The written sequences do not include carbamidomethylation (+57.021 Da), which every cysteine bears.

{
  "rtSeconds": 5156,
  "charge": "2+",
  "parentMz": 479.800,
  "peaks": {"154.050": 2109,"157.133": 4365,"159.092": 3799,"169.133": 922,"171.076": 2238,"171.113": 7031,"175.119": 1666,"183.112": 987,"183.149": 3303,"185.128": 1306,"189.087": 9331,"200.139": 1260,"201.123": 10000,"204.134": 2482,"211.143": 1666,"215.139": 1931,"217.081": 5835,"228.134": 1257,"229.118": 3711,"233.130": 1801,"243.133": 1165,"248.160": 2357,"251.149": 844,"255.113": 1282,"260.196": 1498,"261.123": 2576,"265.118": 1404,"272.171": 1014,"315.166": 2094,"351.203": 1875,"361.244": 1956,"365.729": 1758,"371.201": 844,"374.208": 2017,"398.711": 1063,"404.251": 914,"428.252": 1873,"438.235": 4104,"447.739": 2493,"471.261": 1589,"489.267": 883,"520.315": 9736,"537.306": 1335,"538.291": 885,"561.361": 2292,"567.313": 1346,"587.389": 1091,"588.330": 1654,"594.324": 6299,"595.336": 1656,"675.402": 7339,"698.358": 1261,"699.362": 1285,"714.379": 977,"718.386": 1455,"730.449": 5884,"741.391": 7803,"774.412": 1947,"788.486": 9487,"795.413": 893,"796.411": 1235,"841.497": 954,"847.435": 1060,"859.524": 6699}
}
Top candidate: VALNSLITK
Confidence: 0.99
Chemical formula: C43H79N11O13
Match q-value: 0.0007
Observed mass: 957.585 Da
Order not shown by the fragments: S5-L6, T8-K9
Ions assigned: {"y2": 248.160, "y3": 361.244, "y5": 561.361, "y6": 675.402, "y7": 788.486, "y8": 859.524, "b2": 171.113, "internal LNS": 315.166, "internal LNSL": 428.252}

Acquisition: The sample under study is from Aquifex aeolicus. The sample: strain: VF5; material: cells; medium: SME mineral medium with thiosulfate under H2/CO2; time: late exponential phase; extract: total protein extract (5% SDS), S-Trap digestion. Proteolysis: trypsin. Spectra from Q Exactive, fragmentation method HCD.